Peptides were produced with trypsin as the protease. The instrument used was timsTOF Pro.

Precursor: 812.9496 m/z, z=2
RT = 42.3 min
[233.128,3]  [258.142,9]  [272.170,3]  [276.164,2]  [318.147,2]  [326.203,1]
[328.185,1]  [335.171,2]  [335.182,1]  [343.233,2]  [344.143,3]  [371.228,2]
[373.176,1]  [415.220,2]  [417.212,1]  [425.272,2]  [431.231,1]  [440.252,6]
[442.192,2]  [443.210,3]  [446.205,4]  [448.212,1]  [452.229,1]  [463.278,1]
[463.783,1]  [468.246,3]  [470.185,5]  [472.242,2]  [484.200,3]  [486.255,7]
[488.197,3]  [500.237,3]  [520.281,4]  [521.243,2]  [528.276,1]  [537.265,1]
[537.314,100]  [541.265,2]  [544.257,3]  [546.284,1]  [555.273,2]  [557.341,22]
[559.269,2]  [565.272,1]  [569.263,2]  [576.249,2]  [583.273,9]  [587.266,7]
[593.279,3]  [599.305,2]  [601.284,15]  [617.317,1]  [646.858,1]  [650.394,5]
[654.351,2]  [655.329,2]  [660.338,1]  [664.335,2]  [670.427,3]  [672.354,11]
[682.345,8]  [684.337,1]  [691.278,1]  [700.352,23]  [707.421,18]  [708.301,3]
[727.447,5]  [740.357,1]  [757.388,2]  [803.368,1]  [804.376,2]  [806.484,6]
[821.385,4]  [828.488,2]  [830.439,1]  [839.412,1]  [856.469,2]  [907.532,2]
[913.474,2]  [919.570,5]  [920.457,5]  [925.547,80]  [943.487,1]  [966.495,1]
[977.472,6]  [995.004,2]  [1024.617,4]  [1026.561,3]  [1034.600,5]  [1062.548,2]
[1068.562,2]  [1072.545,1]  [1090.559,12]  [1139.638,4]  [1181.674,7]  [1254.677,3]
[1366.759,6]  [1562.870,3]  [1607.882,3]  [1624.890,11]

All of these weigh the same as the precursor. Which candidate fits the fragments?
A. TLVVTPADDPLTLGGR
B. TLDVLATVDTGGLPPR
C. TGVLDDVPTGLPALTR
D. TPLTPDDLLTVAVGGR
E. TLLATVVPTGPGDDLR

Option: C; peptide: TGVLDDVPTGLPALTR.

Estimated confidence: firm, 99%
Marked peaks: y2 = 276.164, y5 = 557.341, y6 = 670.427, y7 = 727.447, y8 = 828.488, y9 = 925.547, y9^2 = 463.278, y10 = 1024.617, y11 = 1139.638, y12 = 1254.677, b3 = 258.142, b4 = 371.228, b5 = 486.255, b6 = 601.284, b7 = 700.352, b11 = 1068.562, y9-H2O = 907.532, b5-H2O = 468.246, b6-H2O = 583.273, b7-H2O = 682.345, a4 = 343.233, a7 = 672.354, precursor = 1624.890, internal-VLD = 328.185, internal-LDD = 344.143, y9^2 iso1 = 463.783
Another precursor seems to contribute: M[Oxidation]LGQFDLVGIPPAPR/2 at m/z 813.94, with y2 = 272.170, b3 = 318.147, b4 = 446.205, y5 = 537.314, b5 = 593.279, y6 = 650.394, y7 = 707.421, b6 = 708.301, y8 = 806.484, b7 = 821.385, y9 = 919.570, b8 = 920.457, b9 = 977.472, y10 = 1034.600, b10 = 1090.559, y11 = 1181.674